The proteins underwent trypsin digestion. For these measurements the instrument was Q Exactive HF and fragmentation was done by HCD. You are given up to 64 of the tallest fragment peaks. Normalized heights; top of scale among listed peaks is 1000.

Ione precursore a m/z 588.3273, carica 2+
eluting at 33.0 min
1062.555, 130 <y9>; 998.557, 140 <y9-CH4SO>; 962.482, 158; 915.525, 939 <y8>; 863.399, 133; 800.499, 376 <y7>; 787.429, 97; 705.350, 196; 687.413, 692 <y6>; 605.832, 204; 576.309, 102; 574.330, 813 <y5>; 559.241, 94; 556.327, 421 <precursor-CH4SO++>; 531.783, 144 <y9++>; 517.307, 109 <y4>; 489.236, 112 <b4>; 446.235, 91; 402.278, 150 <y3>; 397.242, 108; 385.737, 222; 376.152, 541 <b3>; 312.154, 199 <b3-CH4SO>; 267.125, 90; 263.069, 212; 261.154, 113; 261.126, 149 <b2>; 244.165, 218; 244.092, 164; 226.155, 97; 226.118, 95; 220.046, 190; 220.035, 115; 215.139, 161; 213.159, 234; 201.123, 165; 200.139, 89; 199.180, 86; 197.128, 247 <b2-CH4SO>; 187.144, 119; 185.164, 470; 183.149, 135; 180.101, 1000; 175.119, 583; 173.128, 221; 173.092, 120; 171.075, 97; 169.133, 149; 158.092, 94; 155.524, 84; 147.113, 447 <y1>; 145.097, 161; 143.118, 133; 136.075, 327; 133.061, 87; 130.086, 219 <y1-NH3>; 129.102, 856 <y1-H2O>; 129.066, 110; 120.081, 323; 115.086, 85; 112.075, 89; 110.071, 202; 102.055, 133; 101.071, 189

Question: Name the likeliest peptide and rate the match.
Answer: IM(ox)DLLGDRVK [almost certain]